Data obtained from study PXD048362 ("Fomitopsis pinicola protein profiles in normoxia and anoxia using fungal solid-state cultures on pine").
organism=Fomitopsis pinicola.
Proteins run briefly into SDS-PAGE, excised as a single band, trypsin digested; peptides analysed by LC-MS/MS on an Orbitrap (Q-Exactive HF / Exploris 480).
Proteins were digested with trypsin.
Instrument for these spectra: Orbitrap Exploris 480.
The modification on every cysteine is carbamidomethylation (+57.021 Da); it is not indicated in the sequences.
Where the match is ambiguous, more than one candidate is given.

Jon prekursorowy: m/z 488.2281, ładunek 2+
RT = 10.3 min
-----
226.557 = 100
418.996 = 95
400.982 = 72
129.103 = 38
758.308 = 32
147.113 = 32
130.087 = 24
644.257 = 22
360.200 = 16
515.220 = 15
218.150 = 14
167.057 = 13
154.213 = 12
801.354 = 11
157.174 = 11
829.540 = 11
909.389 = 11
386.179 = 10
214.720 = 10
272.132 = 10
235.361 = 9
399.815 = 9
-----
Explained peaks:
y1 147.113
y2 218.150
b3 386.179
b4 515.220
b5 644.257
b6 758.308
y1-18 129.103
y1-17 130.087
Proposed sequence: RNDEENAK
Est. probability: 99%
Alternative assignments: -
Mass error: -0.1 ppm
Explained intensity: 32%
Cleavages seen: 5 of 7
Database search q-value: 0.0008
Neutral mass: 974.442 Da